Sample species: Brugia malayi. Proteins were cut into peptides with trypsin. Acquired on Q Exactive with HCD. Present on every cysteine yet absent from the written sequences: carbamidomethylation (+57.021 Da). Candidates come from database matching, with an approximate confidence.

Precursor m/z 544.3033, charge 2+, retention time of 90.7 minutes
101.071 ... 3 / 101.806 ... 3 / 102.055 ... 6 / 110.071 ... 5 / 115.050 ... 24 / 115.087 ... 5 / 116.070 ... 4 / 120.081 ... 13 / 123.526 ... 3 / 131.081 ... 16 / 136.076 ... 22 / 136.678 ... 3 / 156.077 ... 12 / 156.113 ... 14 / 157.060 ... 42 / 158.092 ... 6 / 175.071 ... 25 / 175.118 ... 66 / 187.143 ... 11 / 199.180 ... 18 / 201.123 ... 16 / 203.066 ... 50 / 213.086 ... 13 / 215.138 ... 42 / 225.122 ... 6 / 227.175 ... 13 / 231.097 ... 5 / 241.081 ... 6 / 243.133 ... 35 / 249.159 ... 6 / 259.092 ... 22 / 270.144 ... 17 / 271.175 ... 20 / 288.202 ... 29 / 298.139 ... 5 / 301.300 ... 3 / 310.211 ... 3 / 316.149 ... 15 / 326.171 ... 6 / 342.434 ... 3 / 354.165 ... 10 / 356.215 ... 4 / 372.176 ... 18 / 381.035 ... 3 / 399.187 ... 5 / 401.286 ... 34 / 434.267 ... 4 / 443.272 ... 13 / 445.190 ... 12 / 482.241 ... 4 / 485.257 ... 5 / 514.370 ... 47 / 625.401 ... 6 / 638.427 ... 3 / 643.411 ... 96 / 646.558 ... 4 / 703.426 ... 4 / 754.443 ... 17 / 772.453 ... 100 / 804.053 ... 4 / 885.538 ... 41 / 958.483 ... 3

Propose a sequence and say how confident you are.
SDLEELLLR (0.99)

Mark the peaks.
- y_1, 175.118
- y_2, 288.202
- y_3, 401.286
- y_4, 514.370
- y_5, 643.411
- y_6, 772.453
- y_7, 885.538
- y_7++, 443.272
- b_2, 203.066
- b_3, 316.149
- b_4, 445.190
- y_1-NH3, 158.092
- y_2-NH3, 271.175
- y_5-H2O, 625.401
- y_6-H2O, 754.443
- y_7-H2O++, 434.267
- b_3-H2O, 298.139
- a_2, 175.071
- internal-LL-CO, 199.180
- internal-LE-CO, 215.138
- internal-LE-H2O, 225.122
- internal-LL, 227.175
- internal-EE-CO, 231.097
- internal-EE-H2O, 241.081
- internal-LE, 243.133
- internal-EE, 259.092
- internal-LEE-H2O, 354.165
- internal-ELL, 356.215
- internal-LEE, 372.176
- internal-LEEL, 485.257
- E immonium, 102.055

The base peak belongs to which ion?
mz=772.453; ion=y_6; description=the last 6 residues (EELLLR), charge 1+

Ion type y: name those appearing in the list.
y1, y2, y3, y4, y5, y6 and y7.